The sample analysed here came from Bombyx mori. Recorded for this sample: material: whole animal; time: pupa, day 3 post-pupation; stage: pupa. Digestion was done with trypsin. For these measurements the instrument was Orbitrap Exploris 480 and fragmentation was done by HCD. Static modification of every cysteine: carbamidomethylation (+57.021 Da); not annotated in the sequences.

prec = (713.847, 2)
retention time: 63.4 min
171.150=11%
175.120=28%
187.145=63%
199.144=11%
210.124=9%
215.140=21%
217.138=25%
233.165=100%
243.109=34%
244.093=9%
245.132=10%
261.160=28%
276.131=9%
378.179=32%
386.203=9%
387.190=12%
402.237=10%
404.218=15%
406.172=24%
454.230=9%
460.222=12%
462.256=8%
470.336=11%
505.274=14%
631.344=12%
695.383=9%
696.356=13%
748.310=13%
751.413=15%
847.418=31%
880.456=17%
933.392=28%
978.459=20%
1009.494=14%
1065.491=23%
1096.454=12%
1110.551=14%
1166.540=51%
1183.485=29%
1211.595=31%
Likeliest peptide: FITSMSENIQEK
Est. probability: 0.99
Modifications: none
Theoretical neutral mass: 1425.6810 Da
Share of listed intensity explained: 36%
Cleavages seen: 6 of 11
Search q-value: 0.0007
Protein match: Fibrohexamerin-like (A0A8R2AF64)
Species: Bombyx mori
Peak labels: 233.165 -> a2, 261.160 -> b2, 386.203 -> y3-18, 387.190 -> y3-17, 404.218 -> y3, 631.344 -> y5, 847.418 -> y7, 978.459 -> y8, 1065.491 -> y9, 1166.540 -> y10